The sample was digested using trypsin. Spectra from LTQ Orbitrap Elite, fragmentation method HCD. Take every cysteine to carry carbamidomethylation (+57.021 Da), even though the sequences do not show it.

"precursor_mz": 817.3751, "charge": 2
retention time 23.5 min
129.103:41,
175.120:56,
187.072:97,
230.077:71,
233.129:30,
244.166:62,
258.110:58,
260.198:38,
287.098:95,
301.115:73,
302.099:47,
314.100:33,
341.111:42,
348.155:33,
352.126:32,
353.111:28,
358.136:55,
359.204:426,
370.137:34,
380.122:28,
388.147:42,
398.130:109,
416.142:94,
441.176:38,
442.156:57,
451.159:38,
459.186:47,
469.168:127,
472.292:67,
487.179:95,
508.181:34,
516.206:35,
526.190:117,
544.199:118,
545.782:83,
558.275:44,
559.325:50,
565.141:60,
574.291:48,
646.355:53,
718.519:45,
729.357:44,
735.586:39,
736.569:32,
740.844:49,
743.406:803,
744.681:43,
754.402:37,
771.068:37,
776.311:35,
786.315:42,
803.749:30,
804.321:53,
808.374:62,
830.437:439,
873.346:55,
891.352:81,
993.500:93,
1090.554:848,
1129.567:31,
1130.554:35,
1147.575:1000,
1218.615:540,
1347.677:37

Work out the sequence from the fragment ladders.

The precursor appears at m/z 817.3751 with charge 2+; its neutral mass is 1632.736 Da.

Take water plus a proton (19.018) as the start and read the y series from the C-terminus:
y1 175.120: +156.102 = R
y3 359.204: +184.084 = tentatively P + S, order unknown
y4 472.292: +113.088 = L/I
y5 559.325: +87.033 = S
y6 646.355: +87.030 = S
y7 743.406: +97.051 = P
y8 830.437: +87.031 = S
y9 993.500: +163.063 = Y
y10 1090.554: +97.054 = P
y11 1147.575: +57.021 = G
y12 1218.615: +71.040 = A
Subtract the last y ion from the whole peptide (MH+): 415.13 = residues not identified by this step

b ions: N-terminus first, starting mass one proton (1.007):
b? 230.077: +229.070 = tentatively D + N, order unknown
b? 287.098: +57.021 = G
b? 416.142: +129.044 = E
b? 487.179: +71.037 = A
b? 544.199: +57.020 = G
b? 804.321: +260.122 = tentatively L/I + M(+15.99), or P + Y, order unknown
b? 891.352: +87.031 = S

So far the sequence reads <229.070>GEAGPYSPSSL<184.084>R, with masses in place of the unread parts. Leu and Ile weigh the same, so both are written L.

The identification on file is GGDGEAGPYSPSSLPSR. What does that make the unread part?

Gap 229.070 -> GGD (229.070)
Gap 184.084 -> PS (184.085)
The whole peptide comes to 1632.738 Da, against 1632.736 measured.

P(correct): 0.99
Fragment annotation: y1 = 175.120, y3 = 359.204, y4 = 472.292, y5 = 559.325, y6 = 646.355, y7 = 743.406, y8 = 830.437, y9 = 993.500, y10 = 1090.554, y10++ = 545.782, y11 = 1147.575, y11++ = 574.291, y12 = 1218.615, b3 = 230.077, b4 = 287.098, b5 = 416.142, b6 = 487.179, b7 = 544.199, b9 = 804.321, b10 = 891.352, y11-H2O = 1129.567, y11-NH3 = 1130.554, b5-H2O = 398.130, b6-H2O = 469.168, b7-H2O = 526.190, b9-H2O = 786.315, b10-H2O = 873.346, a5 = 388.147, a6 = 459.186, a7 = 516.206, p-H2O++ = 808.374, internal GE = 187.072, internal GEA = 258.110, internal DGE = 302.099, internal PYS = 348.155